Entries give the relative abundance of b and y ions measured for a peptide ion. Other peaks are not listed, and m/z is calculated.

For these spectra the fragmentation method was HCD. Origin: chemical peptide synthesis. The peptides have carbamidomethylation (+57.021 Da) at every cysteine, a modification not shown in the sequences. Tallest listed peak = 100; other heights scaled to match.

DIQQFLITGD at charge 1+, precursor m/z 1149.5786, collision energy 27
632.30,100 (b5)
745.39,76 (b6)
485.24,44 (b4)
357.18,25 (b3)
858.47,21 (b7)
959.52,10 (b8)
229.12,8 (b2)
292.11,6 (y3)
665.35,5 (y6)
405.20,3 (y4)
518.28,3 (y5)
793.41,2 (y7)

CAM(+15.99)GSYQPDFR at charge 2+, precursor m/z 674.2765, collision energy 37
322.19,100 (y2)
969.44,34 (y8)
534.27,30 (y4)
232.08,18 (b2)
175.12,17 (y1)
825.39,17 (y6)
912.42,10 (y7)
379.11,9 (b3)
662.33,7 (y5)
437.21,3 (y3)
1116.48,3 (y9)

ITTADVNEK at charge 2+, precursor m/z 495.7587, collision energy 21
776.38,100 (y7)
215.14,44 (b2)
877.43,28 (y8)
675.33,16 (y6)
604.29,10 (y5)
388.69,9 (y7^2+)
439.22,6 (y8^2+)
489.27,3 (y4)
390.20,2 (y3)
387.22,1 (b4)

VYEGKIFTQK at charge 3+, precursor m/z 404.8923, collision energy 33
523.29,100 (y4)
147.11,84 (y1)
376.22,82 (y3)
636.37,71 (y5)
821.49,66 (y7)
557.30,36 (y9^2+)
411.25,35 (y7^2+)
275.17,32 (y2)
950.53,21 (y8)
263.14,16 (b2)
475.77,16 (y8^2+)
764.47,12 (y6)
382.74,7 (y6^2+)

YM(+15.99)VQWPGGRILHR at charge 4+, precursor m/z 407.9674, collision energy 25
453.28,100 (y8^2+)
404.75,21 (y7^2+)
302.52,20 (y8^3+)
311.11,10 (b2)
538.23,10 (b4)
410.17,6 (b3)
546.31,5 (y9^2+)
175.12,4 (y1)
724.31,1 (b5)

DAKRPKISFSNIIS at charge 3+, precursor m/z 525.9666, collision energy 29
679.38,100 (b12^2+)
622.84,59 (b11^2+)
219.13,7 (y2)
735.92,6 (b13^2+)
106.05,5 (y1)
565.82,2 (b10^2+)
471.27,1 (b4)

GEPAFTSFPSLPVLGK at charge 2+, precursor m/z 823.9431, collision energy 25
730.91,100 (y14^2+)
810.51,48 (y8)
1145.66,26 (y11)
513.34,20 (y5)
1044.61,19 (y10)
502.23,16 (b5)
957.58,16 (y9)
1292.72,12 (y12)
837.38,11 (b8)
603.28,9 (b6)
355.16,8 (b4)
204.13,7 (y2)
317.22,5 (y3)
690.31,5 (b7)
284.12,4 (b3)
1134.55,3 (b11)
187.07,2 (b2)
626.42,2 (y6)
646.87,2 (y12^2+)
713.46,2 (y7)
1363.76,2 (y13)
1443.75,2 (b14)
1460.81,2 (y14)

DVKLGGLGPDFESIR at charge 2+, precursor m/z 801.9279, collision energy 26
1147.57,100 (y11)
694.88,77 (y13^2+)
920.45,71 (y8)
744.41,61 (y14^2+)
1260.66,51 (y12)
456.28,45 (b4)
1090.55,27 (y10)
863.43,24 (y7)
683.41,22 (b7)
651.35,18 (y5)
343.20,14 (b3)
513.30,14 (b5)
1033.53,12 (y9)
952.51,11 (b10)
175.12,8 (y1)
740.43,8 (b8)
375.24,7 (y3)
570.32,7 (b6)
504.28,4 (y4)
1228.62,4 (b12)
215.10,3 (b2)
1428.74,3 (b14)
630.83,1 (y12^2+)
766.37,1 (y6)
1388.75,1 (y13)

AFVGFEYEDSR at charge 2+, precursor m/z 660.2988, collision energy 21
1002.42,100 (y8)
551.25,87 (y9^2+)
219.11,71 (b2)
651.31,38 (b6)
798.33,37 (y6)
1101.48,34 (y9)
318.18,30 (b3)
945.39,27 (y7)
669.28,25 (y5)
262.15,13 (y2)
375.20,13 (b4)
522.27,11 (b5)
506.22,10 (y4)
624.78,9 (y10^2+)
175.12,8 (y1)
377.18,6 (y3)
473.20,6 (y7^2+)
814.38,3 (b7)
1058.45,3 (b9)
1145.48,3 (b10)
943.42,2 (b8)

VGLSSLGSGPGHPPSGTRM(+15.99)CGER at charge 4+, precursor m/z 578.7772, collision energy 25
681.64,100 (y20^3+)
585.93,86 (y17^3+)
738.34,52 (y22^3+)
652.63,51 (y19^3+)
623.62,37 (y18^3+)
632.28,33 (y11^2+)
719.34,21 (y21^3+)
566.92,17 (y16^3+)
270.18,11 (b3)
537.91,11 (y15^3+)
157.10,10 (b2)
878.39,9 (y17^2+)
421.86,7 (y11^3+)
357.21,6 (b4)
518.90,6 (y14^3+)
557.33,5 (b6)
777.85,5 (y14^2+)
670.32,4 (b21^3+)
806.36,4 (y15^2+)
444.25,3 (b5)
583.76,3 (y10^2+)
849.88,3 (y16^2+)
175.12,2 (y1)
525.27,2 (b12^2+)
713.33,2 (b22^3+)
700.81,1 (y12^2+)
934.93,1 (y18^2+)
1049.54,1 (b12)

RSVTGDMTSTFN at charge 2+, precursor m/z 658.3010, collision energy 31
1036.47,100 (b10)
133.06,94 (y1)
280.13,88 (y2)
747.35,71 (b7)
424.70,63 (b8^2+)
616.30,58 (b6)
848.39,58 (b8)
1183.54,41 (b11)
935.43,40 (b9)
343.21,13 (b3)
374.18,10 (b7^2+)
444.26,10 (b4)
381.18,8 (y3)
468.21,8 (y4)
569.26,3 (y5)
308.66,2 (b6^2+)

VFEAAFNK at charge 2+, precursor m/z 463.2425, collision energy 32
679.34,100 (y6)
261.16,76 (y2)
550.30,66 (y5)
826.41,56 (y7)
408.22,50 (y3)
247.14,37 (b2)
479.26,36 (y4)
147.11,34 (y1)
376.19,6 (b3)
240.13,4 (y4^2+)
413.71,2 (y7^2+)

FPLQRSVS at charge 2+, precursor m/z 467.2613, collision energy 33
689.39,100 (y6)
393.73,86 (y7^2+)
576.31,56 (y5)
786.45,54 (y7)
245.13,9 (b2)
448.25,7 (y4)
106.05,6 (y1)
365.21,4 (b6^2+)
729.40,3 (b6)
414.74,2 (b7^2+)

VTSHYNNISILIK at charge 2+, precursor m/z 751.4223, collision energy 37
147.11,100 (y1)
816.36,74 (b7)
260.20,72 (y2)
929.45,57 (b8)
1016.48,43 (b9)
425.21,37 (b4)
588.28,35 (b5)
373.28,32 (y3)
1077.63,29 (y9)
201.12,23 (b2)
914.57,23 (y8)
607.85,18 (y10^2+)
702.32,18 (b6)
573.40,17 (y5)
408.69,16 (b7^2+)
1129.56,16 (b10)
486.36,14 (y4)
508.74,14 (b9^2+)
1242.65,14 (b11)
465.23,8 (b8^2+)
800.52,4 (y7)
686.48,3 (y6)
1214.69,3 (y10)
1301.72,3 (y11)